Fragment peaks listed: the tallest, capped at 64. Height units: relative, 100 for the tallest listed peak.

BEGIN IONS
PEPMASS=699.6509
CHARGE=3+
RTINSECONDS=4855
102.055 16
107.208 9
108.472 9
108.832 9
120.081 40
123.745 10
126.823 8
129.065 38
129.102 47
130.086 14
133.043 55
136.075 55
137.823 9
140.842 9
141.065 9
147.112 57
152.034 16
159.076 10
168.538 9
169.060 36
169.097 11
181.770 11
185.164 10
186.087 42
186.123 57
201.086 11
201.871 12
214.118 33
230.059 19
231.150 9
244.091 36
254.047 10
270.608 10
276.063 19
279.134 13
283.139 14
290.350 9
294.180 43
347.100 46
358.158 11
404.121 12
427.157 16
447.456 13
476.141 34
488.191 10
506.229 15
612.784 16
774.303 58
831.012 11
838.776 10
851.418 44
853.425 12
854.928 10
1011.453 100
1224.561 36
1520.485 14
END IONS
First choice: GQC(+57.02)DAELVNVC(+57.02)NENSLFK
Conf.: 90%
Molecular formula: C86H137N25O32S2
Calculated mass: 2095.9303 Da
Precursor mass error: +0.3 ppm
Intensity explained: 55%
Cleavages seen: 7 of 17
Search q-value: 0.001
Taxon: Brugia malayi
Residues the ladder does not order: G1-Q2, C3-L7, N9-V10, N12-L16
Ions assigned: 147.112 (y1 +K) | 294.180 (y2 +F) | 851.418 (y7) | 1011.453 (y8 +C(+57.02)) | 506.229 (y8^2+) | 1224.561 (y10 +NV) | 612.784 (y10^2+) | 186.087 (b2 +GQ) | 774.303 (b7) | 129.102 (y1-H2O) | 130.086 (y1-NH3) | 169.060 (b2-NH3) | 347.100 (internal-C(+57.02)DA) | 404.121 (internal-QC(+57.02)D) | 476.141 (internal-C(+57.02)DAE) | 488.191 (internal-NVC(+57.02)N) | 102.055 (imm E) | 120.081 (imm F) | 133.043 (imm C(cam))

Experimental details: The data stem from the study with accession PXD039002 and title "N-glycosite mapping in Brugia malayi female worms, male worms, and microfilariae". Sample from Brugia malayi. Sample conditions: material: whole worms; time: adult female; treatment: PNGase F deglycosylation in 18O water; extract: total tryptic peptides (no enrichment). Protease for the digest: trypsin. Instrument and fragmentation method: Q Exactive, HCD.